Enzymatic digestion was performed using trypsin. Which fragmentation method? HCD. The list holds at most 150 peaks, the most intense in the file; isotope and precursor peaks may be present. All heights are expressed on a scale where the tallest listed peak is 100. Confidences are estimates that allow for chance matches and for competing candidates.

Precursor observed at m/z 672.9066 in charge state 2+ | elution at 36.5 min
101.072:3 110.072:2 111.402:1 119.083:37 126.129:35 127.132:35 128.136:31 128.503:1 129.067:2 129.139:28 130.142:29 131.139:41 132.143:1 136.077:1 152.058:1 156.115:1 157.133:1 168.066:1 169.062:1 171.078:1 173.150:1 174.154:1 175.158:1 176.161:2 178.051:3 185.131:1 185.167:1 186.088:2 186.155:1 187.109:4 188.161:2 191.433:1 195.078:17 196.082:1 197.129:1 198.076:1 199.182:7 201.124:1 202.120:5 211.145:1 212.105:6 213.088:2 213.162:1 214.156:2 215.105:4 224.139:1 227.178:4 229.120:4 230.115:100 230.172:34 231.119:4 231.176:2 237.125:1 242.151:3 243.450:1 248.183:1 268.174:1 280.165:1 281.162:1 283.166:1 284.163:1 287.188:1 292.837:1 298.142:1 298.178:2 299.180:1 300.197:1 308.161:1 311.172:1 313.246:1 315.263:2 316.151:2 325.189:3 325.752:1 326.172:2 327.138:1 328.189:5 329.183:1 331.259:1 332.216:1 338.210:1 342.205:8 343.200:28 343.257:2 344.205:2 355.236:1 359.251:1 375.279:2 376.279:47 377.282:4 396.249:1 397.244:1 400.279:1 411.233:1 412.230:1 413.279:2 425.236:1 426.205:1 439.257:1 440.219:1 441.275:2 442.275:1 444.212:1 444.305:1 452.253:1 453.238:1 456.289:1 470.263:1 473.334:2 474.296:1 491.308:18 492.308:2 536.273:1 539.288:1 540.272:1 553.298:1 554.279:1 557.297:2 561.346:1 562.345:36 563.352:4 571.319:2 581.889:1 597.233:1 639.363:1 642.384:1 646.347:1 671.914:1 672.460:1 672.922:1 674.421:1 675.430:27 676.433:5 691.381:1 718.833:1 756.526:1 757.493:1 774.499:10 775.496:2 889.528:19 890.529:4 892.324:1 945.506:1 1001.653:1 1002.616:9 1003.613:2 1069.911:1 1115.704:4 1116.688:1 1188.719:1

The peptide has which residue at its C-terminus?
Lysine, written K.

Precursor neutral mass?
1343.799 Da, found by subtracting 1.00728 from the m/z and multiplying the difference by 2.

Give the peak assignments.
101.072 [Imm-Q]; 126.129 [reporter]; 127.132 [reporter]; 128.136 [reporter]; 129.139 [reporter]; 130.142 [reporter]; 131.139 [reporter]; 132.143 [reporter isotope]; 185.131 [int. IA]; 185.167 [int. VI-CO]; 187.109 [int. DV-CO]; 199.182 [int. LI-CO]; 201.124 [int. ID-CO]; 202.120 [a(2)]; 212.105 [b(2)-H2O]; 213.088 [b(2)-NH3]; 213.162 [int. VI]; 214.156 [int. QL-CO]; 215.105 [int. DV]; 227.178 [int. LI]; 229.120 [int. ID]; 230.115 [b(2)]; 230.172 [cleaved tag]; 231.119 [b(2) isotope]; 231.176 [cleaved tag isotope]; 242.151 [int. QL]; 325.189 [b(3)-H2O]; 326.172 [b(3)-NH3]; 328.189 [int. IDV]; 342.205 [int. LID]; 343.200 [b(3)]; 344.205 [b(3) isotope]; 355.236 [int. QLI]; 359.251 [y(1)-NH3]; 376.279 [y(1)]; 377.282 [y(1) isotope]; 439.257 [b(4)-NH3]; 441.275 [int. LIDV]; 442.275 [int. LIDV isotope]; 456.289 [b(4)]; 470.263 [int. QLID]; 491.308 [y(2)]; 492.308 [y(2) isotope]; 553.298 [b(5)-H2O]; 562.345 [y(3)]; 563.352 [y(3) isotope]; 571.319 [b(5)]; 675.430 [y(4)]; 676.433 [y(4) isotope]; 774.499 [y(5)]; 775.496 [y(5) isotope]; 889.528 [y(6)]; 890.529 [y(6) isotope]; 1002.616 [y(7)]; 1003.613 [y(7) isotope]; 1115.704 [y(8)]

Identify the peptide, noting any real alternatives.
TQLIDVIADK(tmt)
Conf.: 0.99
Could also be: none close

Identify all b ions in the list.
b2, b3, b4 and b5.

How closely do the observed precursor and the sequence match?
The calculated value is m/z 672.9004, and the resulting error is +9.2 ppm.

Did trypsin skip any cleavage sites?
None were missed.

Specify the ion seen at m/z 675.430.
Identity of m/z 675.430: y(4) - the last 4 residues (IADK), charge 1+.